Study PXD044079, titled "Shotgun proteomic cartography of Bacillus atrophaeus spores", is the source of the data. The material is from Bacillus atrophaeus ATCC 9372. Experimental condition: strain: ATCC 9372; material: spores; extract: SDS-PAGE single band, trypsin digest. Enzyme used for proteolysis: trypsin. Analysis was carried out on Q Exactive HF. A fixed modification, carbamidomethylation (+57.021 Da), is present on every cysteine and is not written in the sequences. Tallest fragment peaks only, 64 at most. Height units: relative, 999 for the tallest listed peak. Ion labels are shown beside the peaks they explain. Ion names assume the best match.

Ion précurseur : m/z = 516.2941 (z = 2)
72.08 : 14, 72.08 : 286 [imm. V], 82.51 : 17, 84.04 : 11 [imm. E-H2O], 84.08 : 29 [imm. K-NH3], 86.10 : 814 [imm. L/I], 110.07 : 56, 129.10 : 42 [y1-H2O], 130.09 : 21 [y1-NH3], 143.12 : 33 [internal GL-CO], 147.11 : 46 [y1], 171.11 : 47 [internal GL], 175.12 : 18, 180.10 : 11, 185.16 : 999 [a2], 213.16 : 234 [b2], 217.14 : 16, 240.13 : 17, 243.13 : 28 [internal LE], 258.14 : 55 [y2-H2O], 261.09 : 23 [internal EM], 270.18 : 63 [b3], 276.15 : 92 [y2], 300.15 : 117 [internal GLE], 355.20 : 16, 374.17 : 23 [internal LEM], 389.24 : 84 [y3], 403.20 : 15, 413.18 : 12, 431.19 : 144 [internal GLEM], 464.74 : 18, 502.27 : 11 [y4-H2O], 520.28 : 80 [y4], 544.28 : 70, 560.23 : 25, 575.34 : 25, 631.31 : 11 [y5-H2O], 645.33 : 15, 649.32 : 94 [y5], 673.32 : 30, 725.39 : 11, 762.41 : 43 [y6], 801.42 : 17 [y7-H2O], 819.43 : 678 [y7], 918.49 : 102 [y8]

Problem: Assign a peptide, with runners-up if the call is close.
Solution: LVGLEMIEK, 99%

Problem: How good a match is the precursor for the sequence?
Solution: Calculated m/z 516.2939 implies an error of +0.4 ppm.

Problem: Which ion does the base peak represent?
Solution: The identity of the m/z 185.16 peak is a2: the first 2 residues (LV), charge 1+, minus CO.

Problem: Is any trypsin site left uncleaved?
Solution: Zero.

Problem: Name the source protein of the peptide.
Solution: Aminomethyltransferase (gcvT, A0ABN3ZFM5), residues 285 to 293.